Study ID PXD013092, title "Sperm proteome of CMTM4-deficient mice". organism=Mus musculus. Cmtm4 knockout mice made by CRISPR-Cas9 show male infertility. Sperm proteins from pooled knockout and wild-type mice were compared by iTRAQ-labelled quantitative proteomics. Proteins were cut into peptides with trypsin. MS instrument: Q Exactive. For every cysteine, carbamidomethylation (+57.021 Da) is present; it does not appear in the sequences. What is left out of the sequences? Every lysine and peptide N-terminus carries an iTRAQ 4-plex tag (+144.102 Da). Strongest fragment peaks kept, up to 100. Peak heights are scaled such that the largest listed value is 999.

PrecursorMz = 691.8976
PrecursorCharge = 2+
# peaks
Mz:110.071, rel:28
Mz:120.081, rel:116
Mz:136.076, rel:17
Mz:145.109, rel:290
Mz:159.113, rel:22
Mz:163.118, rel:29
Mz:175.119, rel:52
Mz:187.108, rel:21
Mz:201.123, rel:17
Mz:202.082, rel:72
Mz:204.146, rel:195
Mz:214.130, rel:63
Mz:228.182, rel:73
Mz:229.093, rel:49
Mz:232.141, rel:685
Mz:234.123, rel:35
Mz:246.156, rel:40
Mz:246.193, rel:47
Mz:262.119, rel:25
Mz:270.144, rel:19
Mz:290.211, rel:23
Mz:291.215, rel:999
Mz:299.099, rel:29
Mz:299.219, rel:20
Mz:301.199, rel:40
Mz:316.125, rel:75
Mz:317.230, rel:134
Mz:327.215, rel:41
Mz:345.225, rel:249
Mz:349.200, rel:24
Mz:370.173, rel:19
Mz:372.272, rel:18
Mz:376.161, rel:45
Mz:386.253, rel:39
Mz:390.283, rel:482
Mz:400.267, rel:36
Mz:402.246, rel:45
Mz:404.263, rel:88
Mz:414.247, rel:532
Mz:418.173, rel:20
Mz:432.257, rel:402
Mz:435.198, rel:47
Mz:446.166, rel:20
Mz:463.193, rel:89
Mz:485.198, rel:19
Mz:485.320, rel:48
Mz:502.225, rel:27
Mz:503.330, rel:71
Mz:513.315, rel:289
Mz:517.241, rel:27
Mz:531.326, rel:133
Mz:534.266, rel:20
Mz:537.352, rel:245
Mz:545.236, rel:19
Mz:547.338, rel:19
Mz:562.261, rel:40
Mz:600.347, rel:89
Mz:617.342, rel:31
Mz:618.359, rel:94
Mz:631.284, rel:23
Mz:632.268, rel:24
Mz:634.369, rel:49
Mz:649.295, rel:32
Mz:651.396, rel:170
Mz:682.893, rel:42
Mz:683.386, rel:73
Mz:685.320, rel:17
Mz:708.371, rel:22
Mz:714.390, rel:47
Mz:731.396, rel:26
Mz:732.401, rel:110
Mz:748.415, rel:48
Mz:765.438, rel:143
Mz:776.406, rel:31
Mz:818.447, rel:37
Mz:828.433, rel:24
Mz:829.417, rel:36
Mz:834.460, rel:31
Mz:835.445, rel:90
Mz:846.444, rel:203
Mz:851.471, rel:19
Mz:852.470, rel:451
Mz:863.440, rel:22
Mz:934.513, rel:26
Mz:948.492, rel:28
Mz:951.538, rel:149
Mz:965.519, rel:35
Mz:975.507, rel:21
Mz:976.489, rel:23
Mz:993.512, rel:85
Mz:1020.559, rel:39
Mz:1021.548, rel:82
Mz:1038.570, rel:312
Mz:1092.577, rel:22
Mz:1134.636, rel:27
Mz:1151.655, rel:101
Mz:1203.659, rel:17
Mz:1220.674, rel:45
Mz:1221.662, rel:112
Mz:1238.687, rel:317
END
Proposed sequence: SISVSNNFVK
Match confidence: very high
PTMs: only the fixed ones; Molecular formula: C56[13C]6H103N15[15N]2O18; Mass error: -0.2 ppm; Matched intensity: 82%; Cleavages seen: 9 of 9; Protein's organism: Mus musculus; Neutral mass: 1381.781 Da
Explained peaks: {"120.081": "immonium F", "145.109": "whole tag", "159.113": "SV-CO internal", "187.108": "SV internal", "201.123": "IS internal", "202.082": "SN internal", "204.146": "a1", "229.093": "NN internal", "232.141": "b1", "234.123": "NF-CO internal", "262.119": "NF internal", "291.215": "y1", "316.125": "SNN internal", "317.230": "a2", "327.215": "b2-H2O", "345.225": "b2", "372.272": "y2-H2O", "376.161": "NNF internal", "390.283": "y2", "404.263": "a3", "414.247": "b3-H2O", "432.257": "b3", "463.193": "SNNF internal", "503.330": "a4", "513.315": "b4-H2O", "531.326": "b4", "537.352": "y3", "600.347": "b5-H2O", "618.359": "b5", "634.369": "y4-NH3", "651.396": "y4", "682.893": "parent-H2O^2", "683.386": "parent-NH3^2", "714.390": "b6-H2O", "732.401": "b6", "748.415": "y5-NH3", "765.438": "y5", "818.447": "a7", "828.433": "b7-H2O", "829.417": "b7-NH3", "834.460": "y6-H2O", "835.445": "y6-NH3", "846.444": "b7", "852.470": "y6", "934.513": "y7-NH3", "951.538": "y7", "965.519": "a8", "975.507": "b8-H2O", "976.489": "b8-NH3", "993.512": "b8", "1020.559": "y8-H2O", "1021.548": "y8-NH3", "1038.570": "y8", "1092.577": "b9", "1134.636": "y9-NH3", "1151.655": "y9"}